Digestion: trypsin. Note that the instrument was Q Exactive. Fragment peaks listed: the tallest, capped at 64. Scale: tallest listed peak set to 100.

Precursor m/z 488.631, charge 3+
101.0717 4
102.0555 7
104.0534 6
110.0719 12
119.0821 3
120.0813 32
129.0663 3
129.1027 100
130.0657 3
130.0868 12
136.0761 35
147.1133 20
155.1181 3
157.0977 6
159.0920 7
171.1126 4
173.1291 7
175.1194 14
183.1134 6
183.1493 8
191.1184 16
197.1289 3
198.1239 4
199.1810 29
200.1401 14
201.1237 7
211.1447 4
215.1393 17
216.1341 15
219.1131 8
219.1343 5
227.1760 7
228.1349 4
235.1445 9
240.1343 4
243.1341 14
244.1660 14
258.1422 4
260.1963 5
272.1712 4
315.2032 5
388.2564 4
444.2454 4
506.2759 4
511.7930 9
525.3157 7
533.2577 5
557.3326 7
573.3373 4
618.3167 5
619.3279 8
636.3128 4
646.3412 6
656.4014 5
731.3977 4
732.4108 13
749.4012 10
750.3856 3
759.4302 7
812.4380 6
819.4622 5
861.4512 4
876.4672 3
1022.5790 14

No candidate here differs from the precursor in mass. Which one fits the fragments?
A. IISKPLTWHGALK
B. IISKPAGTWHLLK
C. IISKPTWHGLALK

It's A: IISKPLTWHGALK. Counting the matched b and y ions gives 8 for A, 5 for B and 5 for C.

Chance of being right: 99%
Fragment ions: y1+ 147.11, y2+ 260.20, y4+ 388.26, y5+ 525.32, y7+ 812.44, y9+ 1022.58, y9++ 511.79, b2+ 227.18, y1-H2O+ 129.10, y1-NH3+ 130.09, a2+ 199.18, imm H 110.07, imm W 159.09